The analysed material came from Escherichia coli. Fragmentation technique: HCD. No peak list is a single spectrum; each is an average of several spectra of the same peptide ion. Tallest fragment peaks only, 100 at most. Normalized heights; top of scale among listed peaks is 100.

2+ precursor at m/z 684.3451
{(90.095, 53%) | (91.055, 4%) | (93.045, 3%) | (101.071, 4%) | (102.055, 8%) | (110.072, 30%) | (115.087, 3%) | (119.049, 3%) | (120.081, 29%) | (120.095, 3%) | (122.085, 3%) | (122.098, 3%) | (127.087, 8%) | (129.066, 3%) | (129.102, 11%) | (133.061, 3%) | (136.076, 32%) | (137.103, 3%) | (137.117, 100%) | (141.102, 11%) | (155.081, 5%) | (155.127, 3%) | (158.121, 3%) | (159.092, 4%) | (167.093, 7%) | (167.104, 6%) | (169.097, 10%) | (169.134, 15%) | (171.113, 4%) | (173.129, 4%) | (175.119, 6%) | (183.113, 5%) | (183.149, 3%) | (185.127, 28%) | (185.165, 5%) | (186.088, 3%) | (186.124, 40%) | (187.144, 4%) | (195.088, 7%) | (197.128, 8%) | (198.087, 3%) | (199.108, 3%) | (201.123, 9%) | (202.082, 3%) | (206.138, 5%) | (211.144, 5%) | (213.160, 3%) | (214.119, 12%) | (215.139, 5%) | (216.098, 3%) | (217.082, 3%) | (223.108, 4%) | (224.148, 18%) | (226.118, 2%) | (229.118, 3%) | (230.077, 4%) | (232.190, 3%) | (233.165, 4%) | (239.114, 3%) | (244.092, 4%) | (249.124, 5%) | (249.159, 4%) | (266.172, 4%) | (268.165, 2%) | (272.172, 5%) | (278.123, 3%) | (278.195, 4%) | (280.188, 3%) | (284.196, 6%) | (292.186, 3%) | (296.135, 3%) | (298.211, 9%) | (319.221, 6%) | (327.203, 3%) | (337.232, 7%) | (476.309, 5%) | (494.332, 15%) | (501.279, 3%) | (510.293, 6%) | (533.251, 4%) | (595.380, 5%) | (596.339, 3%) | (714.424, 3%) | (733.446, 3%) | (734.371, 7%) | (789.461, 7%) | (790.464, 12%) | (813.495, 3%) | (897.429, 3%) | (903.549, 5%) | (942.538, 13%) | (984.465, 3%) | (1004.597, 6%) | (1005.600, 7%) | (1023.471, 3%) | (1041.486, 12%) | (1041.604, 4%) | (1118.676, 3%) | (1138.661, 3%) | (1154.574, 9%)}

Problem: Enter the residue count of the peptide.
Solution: It has 12 residues.

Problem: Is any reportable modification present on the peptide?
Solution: Yes, list a heavy SILAC label on R12.

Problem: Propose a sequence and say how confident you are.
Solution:
* NVLGSYGYSEIR(+10) - confident, 99%

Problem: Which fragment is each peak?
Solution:
ion	m/z
Imm-E	102.055
Imm-Y	136.076
y1	185.127
a2	186.124
b2	214.119
y2	298.211
b3	327.203
y6	734.371
y7	897.429
y8	984.465
y9-H2O	1023.471
y9	1041.486
y10	1154.574

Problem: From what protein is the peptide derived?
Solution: Histidine--tRNA ligase (hisS, P60906), residues 31 to 42.

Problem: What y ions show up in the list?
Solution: y1, y2, y6, y7, y8, y9 and y10.

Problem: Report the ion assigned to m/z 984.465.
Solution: m/z 984.465 is labelled y8, which refers to the last 8 residues (SYGYSEIR), charge 1+.

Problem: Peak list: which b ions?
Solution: b2 and b3.